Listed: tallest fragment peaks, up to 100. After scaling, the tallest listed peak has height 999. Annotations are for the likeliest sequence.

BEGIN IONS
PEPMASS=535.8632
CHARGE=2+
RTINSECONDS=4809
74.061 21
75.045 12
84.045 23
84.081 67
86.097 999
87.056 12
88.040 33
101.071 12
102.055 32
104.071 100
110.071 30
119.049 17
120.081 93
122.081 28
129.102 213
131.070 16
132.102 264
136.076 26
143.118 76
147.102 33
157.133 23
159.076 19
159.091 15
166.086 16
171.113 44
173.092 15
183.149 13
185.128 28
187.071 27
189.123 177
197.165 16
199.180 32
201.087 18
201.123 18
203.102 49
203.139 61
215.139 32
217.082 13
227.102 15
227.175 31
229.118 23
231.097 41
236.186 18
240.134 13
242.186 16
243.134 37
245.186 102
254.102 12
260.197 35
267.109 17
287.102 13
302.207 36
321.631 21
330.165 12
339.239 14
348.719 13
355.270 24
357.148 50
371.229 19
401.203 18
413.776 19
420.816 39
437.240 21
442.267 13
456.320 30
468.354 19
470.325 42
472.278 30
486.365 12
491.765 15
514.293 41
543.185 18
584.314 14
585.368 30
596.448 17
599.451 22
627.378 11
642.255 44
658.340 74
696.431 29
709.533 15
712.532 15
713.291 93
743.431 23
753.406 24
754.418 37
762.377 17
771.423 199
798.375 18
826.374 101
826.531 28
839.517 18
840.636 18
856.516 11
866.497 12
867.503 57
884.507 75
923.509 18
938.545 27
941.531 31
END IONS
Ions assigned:
132.102 → y1
245.186 → y2
486.365 → y4
599.451 → y5
712.532 → y6
840.636 → y7
420.816 → y7(2+)
231.097 → b2
472.278 → b4
585.368 → b5
826.531 → b7
413.776 → b7(2+)
227.175 → y2-18
468.354 → y4-18
696.431 → b6-17
348.719 → b6-17(2+)
74.061 → a1
203.102 → a2
355.270 → internal KIL
84.045 → immonium E-18
84.081 → immonium K-17
86.097 → immonium L/I
102.055 → immonium E
Putative IDs:
1. TEKILKILL - 0.99
Mods: none; Molecular formula: C51H95N11O13; Monoisotopic mass: 1069.7111 Da; Precursor mass error: +0.7 ppm; Cleavages seen: 6 of 8; Protein match: Metal cation symporter ZIP14 (SLC39A14, Q15043); Taxon: Homo sapiens; Measured neutral mass: 1069.712 Da; Residues whose order the peaks leave open: T1-E2, K6-I7
Another precursor seems to contribute: KEIASEIIGL, charge 2, m/z 536.82; its peaks: y2 189.123, y3 302.207, b3 371.229, b4 442.267, b6 658.340, b7 771.423, b8 884.507, b9 941.531

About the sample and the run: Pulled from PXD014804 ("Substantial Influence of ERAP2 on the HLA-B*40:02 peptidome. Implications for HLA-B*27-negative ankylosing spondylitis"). This sample is of Homo sapiens origin. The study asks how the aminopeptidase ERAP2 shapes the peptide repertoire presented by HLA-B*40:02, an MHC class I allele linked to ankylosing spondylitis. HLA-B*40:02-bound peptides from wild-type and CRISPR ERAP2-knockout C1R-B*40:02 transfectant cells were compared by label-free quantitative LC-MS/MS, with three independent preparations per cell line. HLA class I peptides immunopurified from 1x10^9 cells with W6/32 antibody, eluted with 1% TFA, 5 kDa filtered; Reprosil C18-Aqua capillary column, 180 min 7-40% acetonitrile gradient, Q Exactive Plus data-dependent MS/MS. Recorded for this sample: strain: HMy2.C1R transfected with HLA-B*40:02; material: B lymphoblastoid cells; extract: HLA class I-bound peptides (W6/32 immunoaffinity, acid elution). Protease: none. Ion dissociation was performed by HCD.